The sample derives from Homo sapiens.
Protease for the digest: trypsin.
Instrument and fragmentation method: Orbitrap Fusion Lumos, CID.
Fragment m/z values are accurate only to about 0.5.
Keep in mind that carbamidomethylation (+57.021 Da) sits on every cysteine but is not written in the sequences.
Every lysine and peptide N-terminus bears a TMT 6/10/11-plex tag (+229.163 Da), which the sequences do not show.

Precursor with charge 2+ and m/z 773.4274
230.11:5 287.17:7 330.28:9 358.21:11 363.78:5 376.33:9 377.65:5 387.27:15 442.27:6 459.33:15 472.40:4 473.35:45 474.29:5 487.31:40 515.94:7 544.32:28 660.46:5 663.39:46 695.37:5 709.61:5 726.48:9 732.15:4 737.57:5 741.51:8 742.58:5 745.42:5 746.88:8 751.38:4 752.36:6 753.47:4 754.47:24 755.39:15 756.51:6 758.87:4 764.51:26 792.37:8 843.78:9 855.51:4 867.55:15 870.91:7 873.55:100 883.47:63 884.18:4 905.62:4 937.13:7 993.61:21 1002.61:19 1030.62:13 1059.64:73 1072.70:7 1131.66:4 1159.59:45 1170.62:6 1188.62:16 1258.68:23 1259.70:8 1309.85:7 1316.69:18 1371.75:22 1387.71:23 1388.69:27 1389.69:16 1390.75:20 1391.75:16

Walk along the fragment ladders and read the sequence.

Converting the precursor at m/z 773.4274 (2+) to neutral mass gives 1544.840 Da.

y ladder from the C-terminus, baseline water + proton = 19.018:
y ion 387.27: +368.25 = an open gap
y ion 663.39: +276.12 = a gap that may be E + F, or E + M(+15.99), or L/I + Y (this step gives no order)
y ion 792.37: +128.98 = E
y ion 905.62: +113.25 = L/I
y ion 1002.61: +96.99 = P
y ion 1059.64: +57.03 = G
y ion 1188.62: +128.98 = E
y ion 1259.70: +71.08 = A
Going from the last y ion to the whole peptide (MH+): 286.15 = G with the terminal +229.16

The b-ion series, read from the N-terminus, with a start of 1.007 (one proton):
b1 287.17: +286.16 = G with the terminal +229.16
b2 358.21: +71.04 = A
b3 487.31: +129.10 = E
b4 544.32: +57.01 = G
b6 754.47: +210.15 = a gap that may be L/I + P (this step gives no order)
b7 883.47: +129.00 = E
b8 1030.62: +147.15 = F
b9 1159.59: +128.97 = E
b10 1258.68: +99.09 = V
b11 1371.75: +113.07 = L/I
Last b ion to MH+ minus water: 156.09 = R

The peptide matched here is GAEGPIEFEVLR; its mass is calculated as 1544.840 Da. Caveat: nothing in these steps tells L from I.

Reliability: 0.99
Peak identities: {"b1": 287.17, "a2": 330.28, "b2": 358.21, "y3": 387.27, "a3": 459.33, "b3": 487.31, "b4": 544.32, "y5": 663.39, "a6": 726.48, "b6": 754.47, "b6 isotope": 755.39, "precursor-H2O++": 764.51, "y6": 792.37, "a7": 855.51, "b7": 883.47, "y7": 905.62, "y8": 1002.61, "b8": 1030.62, "y9": 1059.64, "a9": 1131.66, "b9": 1159.59, "y10-H2O": 1170.62, "y10": 1188.62, "b10": 1258.68, "y11": 1259.70, "b11": 1371.75}